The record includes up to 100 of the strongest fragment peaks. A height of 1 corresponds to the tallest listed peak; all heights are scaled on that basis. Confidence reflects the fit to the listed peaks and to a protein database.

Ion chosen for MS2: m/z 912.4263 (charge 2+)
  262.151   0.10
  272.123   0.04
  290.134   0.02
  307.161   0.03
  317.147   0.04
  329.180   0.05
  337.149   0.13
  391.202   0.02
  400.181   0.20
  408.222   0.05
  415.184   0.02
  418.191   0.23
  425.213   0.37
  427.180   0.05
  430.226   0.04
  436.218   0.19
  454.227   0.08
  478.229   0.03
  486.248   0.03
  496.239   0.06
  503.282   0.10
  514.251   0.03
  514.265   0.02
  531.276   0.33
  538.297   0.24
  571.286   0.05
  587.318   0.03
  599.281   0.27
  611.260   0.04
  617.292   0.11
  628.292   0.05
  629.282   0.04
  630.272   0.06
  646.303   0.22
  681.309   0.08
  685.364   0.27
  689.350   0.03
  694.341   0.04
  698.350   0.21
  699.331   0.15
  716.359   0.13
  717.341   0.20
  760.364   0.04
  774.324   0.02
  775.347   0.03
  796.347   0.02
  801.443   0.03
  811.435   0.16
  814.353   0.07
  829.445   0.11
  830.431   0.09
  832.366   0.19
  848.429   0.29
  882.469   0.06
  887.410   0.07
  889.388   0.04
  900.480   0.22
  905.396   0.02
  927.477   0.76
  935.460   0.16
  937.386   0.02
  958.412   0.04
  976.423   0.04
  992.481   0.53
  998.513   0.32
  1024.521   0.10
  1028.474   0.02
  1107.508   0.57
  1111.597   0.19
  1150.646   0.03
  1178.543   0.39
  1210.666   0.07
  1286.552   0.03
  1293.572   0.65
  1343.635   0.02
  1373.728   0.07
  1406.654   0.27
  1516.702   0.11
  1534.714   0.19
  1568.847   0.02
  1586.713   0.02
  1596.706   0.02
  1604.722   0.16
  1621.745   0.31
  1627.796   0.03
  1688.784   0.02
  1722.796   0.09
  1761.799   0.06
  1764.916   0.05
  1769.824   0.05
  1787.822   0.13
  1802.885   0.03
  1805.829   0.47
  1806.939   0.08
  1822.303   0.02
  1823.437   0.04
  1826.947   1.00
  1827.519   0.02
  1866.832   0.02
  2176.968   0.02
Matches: {"WSSGVGGSGGGSSGRSSAGAR": "90%"}
Modified residues: none
Elemental formula: C71H114N28O29
Calculated monoisotopic mass: 1822.8306 Da
Error: +4.1 ppm
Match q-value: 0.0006
Species: Mus musculus
Observed mass: 1822.838 Da
Order not shown by the fragments: W1-G4, V5-G9, S13-R21
Interpreted peaks: 992.481: y_11, 848.429: y_9, 1406.654: y_17, 832.366: b_10, 935.460: y_10, 617.292: y_15-NH3 2+, 830.431: y_9-H2O, 814.353: b_10-H2O, 630.272: b_15-NH3 2+, 958.412: b_12-H2O, 889.388: b_11, 976.423: b_12, 775.347: b_9

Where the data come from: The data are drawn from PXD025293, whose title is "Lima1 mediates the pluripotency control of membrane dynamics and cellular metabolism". Organism of origin: Mus musculus. Sample details: treatment: proximity-dependent biotinylation of Lima1 interactors; extract: anti-biotin antibody enrichment of biotinylated peptides. Protease: trypsin. Data were collected on timsTOF Pro. Charge deconvolution was applied to those fragments whose charge was readable.